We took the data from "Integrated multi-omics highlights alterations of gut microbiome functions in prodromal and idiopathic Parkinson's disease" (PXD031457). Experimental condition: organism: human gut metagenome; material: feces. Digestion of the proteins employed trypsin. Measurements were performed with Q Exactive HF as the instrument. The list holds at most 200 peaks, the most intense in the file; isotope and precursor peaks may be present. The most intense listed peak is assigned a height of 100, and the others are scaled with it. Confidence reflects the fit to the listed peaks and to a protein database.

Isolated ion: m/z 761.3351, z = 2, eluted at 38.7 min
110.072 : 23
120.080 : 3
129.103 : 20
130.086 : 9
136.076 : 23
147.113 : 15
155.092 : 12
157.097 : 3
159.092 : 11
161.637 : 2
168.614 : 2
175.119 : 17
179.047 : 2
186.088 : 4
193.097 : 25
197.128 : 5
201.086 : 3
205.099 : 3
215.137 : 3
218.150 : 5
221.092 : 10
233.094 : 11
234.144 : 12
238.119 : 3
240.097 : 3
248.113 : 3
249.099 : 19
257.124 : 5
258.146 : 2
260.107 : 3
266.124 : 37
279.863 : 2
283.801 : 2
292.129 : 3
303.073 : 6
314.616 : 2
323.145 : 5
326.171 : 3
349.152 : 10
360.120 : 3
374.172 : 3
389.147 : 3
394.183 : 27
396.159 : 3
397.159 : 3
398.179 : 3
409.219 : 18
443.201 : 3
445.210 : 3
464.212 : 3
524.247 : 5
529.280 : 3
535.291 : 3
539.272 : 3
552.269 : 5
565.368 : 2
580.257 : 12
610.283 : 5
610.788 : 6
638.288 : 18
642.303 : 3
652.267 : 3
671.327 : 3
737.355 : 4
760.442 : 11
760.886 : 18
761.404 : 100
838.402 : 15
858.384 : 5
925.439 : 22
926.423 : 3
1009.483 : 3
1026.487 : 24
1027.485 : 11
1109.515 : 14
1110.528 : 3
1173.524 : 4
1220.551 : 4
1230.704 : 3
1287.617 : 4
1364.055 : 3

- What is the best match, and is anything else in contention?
  GYQM[Oxidation]TSTVNDAYR
Probability correct: 99%

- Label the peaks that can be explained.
  175.119 (y1+); 409.219 (y3+); 524.247 (y4+); 638.288 (y5+); 737.355 (y6+); 838.402 (y7+); 925.439 (y8+); 1026.487 (y9+); 1173.524 (y10+); 221.092 (b2+); 349.152 (b3+); 1109.515 (y10-CH4SO+); 193.097 (a2+); 136.076 (Y immonium); 1027.485 (y9+ iso1); 1110.528 (y10-CH4SO+ iso1)

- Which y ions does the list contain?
  y1, y3, y4, y5, y6, y7, y8, y9 and y10.

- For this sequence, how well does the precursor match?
  The calculated value is m/z 761.3356, and the resulting error is -0.6 ppm.